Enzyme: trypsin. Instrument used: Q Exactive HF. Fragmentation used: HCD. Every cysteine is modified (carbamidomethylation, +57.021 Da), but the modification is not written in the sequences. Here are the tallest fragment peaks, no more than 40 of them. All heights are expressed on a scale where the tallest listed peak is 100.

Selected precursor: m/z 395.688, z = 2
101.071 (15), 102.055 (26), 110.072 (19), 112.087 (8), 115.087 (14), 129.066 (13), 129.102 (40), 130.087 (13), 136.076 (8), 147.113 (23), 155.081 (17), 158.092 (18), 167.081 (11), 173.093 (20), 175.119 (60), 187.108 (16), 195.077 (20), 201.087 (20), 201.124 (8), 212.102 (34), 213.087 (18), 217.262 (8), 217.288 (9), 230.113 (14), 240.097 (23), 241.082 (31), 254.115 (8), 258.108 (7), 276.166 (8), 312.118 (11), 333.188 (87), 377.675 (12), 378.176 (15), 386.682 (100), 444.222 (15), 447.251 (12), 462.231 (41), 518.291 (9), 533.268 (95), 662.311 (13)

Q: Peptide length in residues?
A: Its length is 7 residues.

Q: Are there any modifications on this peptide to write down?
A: No, none to report.

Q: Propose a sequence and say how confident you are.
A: QEAEGTR - very high

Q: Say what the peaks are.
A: 175.119 y1, 276.166 y2, 333.188 y3, 462.231 y4, 533.268 y5, 662.311 y6, 258.108 b2, 158.092 y1-NH3, 444.222 y4-H2O, 240.097 b2-H2O, 241.082 b2-NH3, 312.118 b3-NH3, 101.071 a1, 230.113 a2, 386.682 prec-H2O 2+, 173.093 internal EA-CO, 201.087 internal EA, 102.055 immonium E, 112.087 immonium R-NH3

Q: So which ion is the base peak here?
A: That's prec-H2O 2+ at m/z 386.682, in other words the whole peptide after loss of water.

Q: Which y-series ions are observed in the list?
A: y1, y2, y3, y4, y5 and y6.

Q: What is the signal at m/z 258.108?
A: m/z 258.108: b2, the first 2 residues (QE), charge 1+.

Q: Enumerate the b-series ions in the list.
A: b2.